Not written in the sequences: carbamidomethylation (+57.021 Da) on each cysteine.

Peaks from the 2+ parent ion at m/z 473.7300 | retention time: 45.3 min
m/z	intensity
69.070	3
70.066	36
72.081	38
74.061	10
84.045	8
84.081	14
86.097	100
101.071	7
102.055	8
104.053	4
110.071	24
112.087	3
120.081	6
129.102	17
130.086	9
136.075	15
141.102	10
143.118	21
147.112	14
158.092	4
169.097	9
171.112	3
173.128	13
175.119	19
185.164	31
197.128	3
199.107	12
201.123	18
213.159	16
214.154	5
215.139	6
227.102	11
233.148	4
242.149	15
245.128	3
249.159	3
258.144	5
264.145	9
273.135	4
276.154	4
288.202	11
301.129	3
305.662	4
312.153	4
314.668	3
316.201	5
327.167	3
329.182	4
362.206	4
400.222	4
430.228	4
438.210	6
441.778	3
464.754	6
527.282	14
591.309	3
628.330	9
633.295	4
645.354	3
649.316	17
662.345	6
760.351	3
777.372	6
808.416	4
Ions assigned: 147.112 = y1+ | 276.154 = y2+ | 649.316 = y5+ | 438.210 = y7++ | 169.097 = b2+ | 129.102 = y1-H2O+ | 130.086 = y1-NH3+ | 258.144 = y2-H2O+ | 760.351 = y6-H2O+ | 141.102 = a2+ | 70.066 = imm. P | 84.045 = imm. E-H2O | 84.081 = imm. K-NH3 | 102.055 = imm. E | 120.081 = imm. F
Potential peptides:
  APEPFEEK: confident, 99%
Formula: C43H63N9O15
Error: +1.1 ppm
Cleavages seen: 5 of 7
Source protein: Large ribosomal subunit protein uL2m (Mrpl2, Q9D773)

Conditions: The origin of the sample is Mus musculus. The sample: genotype: wild type. Enzymatic digestion was performed using trypsin. Tandem mass spectra were obtained on Q Exactive Plus by means of HCD fragmentation.